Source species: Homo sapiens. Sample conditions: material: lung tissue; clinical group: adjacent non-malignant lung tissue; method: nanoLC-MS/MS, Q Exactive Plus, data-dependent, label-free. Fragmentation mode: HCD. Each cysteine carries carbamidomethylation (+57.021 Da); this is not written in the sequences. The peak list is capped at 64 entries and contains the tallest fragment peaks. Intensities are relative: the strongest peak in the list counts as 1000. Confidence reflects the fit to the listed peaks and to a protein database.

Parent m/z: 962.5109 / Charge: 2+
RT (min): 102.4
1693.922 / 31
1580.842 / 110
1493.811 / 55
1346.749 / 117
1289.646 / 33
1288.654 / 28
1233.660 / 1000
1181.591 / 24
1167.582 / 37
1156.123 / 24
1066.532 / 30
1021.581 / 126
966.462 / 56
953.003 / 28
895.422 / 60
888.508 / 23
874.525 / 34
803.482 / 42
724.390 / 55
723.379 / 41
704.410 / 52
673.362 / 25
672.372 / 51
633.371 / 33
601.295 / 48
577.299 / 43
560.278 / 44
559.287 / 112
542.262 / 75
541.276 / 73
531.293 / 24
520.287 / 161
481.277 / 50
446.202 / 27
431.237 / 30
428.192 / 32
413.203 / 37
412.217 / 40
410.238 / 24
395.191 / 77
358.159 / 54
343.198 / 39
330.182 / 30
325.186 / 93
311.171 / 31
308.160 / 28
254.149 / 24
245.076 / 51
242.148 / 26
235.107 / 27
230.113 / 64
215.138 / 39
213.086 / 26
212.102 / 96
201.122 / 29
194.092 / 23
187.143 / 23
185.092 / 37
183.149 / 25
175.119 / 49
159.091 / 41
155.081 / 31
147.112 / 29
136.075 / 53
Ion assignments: y1 at 175.119, int. TI-CO at 187.143, int. IS at 201.122, b2-H2O at 212.102, b2-NH3 at 213.086, int. TI at 215.138, b2 at 230.113, int. SF at 235.107, int. AVA at 242.148, b3-H2O at 325.186, b3 at 343.198, b4-H2O at 412.217, b4-NH3 at 413.203, y4 at 520.287, b5-H2O at 559.287, b5-NH3 at 560.278, b5 at 577.299, int. PDFAVA at 601.295, y5 at 633.371, b6-H2O at 672.372, b6-NH3 at 673.362, y6 at 704.410, y7 at 803.482, y8 at 874.525, y9 at 1021.581, y11 at 1233.660, y12 at 1346.749, y13 at 1493.811, y14 at 1580.842, y15 at 1693.922
Possible sequences:
1) QTISFIPDFAVAIPTFR at M+1 (90%)
Molecular formula: C92H139N21O24; Calculated monoisotopic mass: 1922.0302 Da; Explained intensity: 67%; Backbone bonds with an ion: 12 of 16; Protein: Collagen alpha-3(VI) chain (COL6A3, P12111); Residues: 1176-1192; Residues the ladder does not order: Q1-T2, P7-D8, P14-F16